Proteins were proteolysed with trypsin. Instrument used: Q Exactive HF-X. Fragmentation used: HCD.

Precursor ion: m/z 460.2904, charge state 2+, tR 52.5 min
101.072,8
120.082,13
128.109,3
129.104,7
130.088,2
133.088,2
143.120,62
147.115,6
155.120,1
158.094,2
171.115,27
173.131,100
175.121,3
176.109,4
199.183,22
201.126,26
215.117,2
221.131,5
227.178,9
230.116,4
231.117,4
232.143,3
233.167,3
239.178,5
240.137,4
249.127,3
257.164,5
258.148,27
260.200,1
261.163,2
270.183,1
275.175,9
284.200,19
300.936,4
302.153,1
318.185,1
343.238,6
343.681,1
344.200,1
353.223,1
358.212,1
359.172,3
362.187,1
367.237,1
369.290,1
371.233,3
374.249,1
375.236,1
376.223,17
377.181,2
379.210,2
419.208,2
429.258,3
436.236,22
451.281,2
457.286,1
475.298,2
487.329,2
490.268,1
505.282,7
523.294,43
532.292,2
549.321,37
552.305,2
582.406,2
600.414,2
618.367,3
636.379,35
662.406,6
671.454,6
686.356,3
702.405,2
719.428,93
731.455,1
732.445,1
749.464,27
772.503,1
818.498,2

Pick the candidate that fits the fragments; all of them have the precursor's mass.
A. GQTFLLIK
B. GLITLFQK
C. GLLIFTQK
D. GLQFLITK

The peptide is GLLIFTQK (C).

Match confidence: very high
Annotated peaks: 101.072 = immonium Q, 120.082 = immonium F, 129.104 = y1-H2O, 130.088 = y1-NH3, 143.120 = a2, 147.115 = y1, 171.115 = b2, 199.183 = int(LL-CO), 221.131 = int(FT-CO), 227.178 = int(LL), 230.116 = int(TQ), 231.117 = int(FT-H2O), 233.167 = int(IF-CO), 249.127 = int(FT), 257.164 = y2-H2O, 258.148 = y2-NH3, 261.163 = int(IF), 275.175 = y2, 284.200 = b3, 358.212 = y3-H2O, 374.249 = int(LIF), 375.236 = y6²⁺, 376.223 = y3, 451.281 = precursor-H2O²⁺, 475.298 = int(LIFT), 505.282 = y4-H2O, 523.294 = y4, 618.367 = y5-H2O, 636.379 = y5, 731.455 = y6-H2O, 732.445 = y6-NH3, 749.464 = y6
Probable co-eluting peptide: TVGILGFGR (2+), giving 175.121 = y1, 201.126 = b2, 232.143 = y2, 371.233 = b4, 379.210 = y3, 436.236 = y4, 549.321 = y5, 662.406 = y6, 719.428 = y7, 818.498 = y8